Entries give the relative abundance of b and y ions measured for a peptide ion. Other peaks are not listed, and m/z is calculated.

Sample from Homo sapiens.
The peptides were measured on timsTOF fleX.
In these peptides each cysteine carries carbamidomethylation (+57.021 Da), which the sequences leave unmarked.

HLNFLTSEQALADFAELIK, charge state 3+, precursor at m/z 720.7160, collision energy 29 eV
• 251.150 — 30 "b2"
• 471.738 — 89 "b8²⁺"
• 502.324 — 50 "y4"
• 512.262 — 50 "b4"
• 535.767 — 62 "b9²⁺"
• 545.811 — 95 "y10²⁺"
• 571.285 — 90 "b10²⁺"
• 573.361 — 53 "y5"
• 609.840 — 91 "y11²⁺"
• 625.346 — 57 "b5"
• 627.828 — 90 "b11²⁺"
• 663.346 — 96 "b12²⁺"
• 720.429 — 48 "y6"
• 720.859 — 73 "b13²⁺"
• 726.393 — 68 "b6"
• 794.394 — 42 "b14²⁺"
• 813.425 — 71 "b7"
• 835.456 — 61 "y7"
• 906.493 — 100 "y8"
• 942.468 — 11 "b8"
• 1019.577 — 43 "y9"
• 1070.526 — 9 "b9"
• 1090.614 — 38 "y10"
• 1141.564 — 48 "b10"
• 1218.673 — 10 "y11"
• 1254.648 — 9 "b11"

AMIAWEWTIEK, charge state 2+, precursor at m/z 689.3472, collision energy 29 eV
• 316.169 — 46 "b3"
• 387.206 — 63 "b4"
• 573.285 — 50 "b5"
• 676.366 — 40 "y5"
• 702.328 — 73 "b6"
• 805.409 — 79 "y6"
• 989.455 — 22 "b8"
• 991.488 — 53 "y7"
• 1062.526 — 100 "y8"
• 1175.609 — 60 "y9"

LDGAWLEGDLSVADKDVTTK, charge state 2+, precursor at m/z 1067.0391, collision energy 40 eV
• 248.160 — 58 "y2"
• 543.256 — 80 "b5"
• 806.425 — 72 "y7"
• 842.404 — 100 "b8"
• 957.431 — 31 "b9"
• 1063.563 — 82 "y10"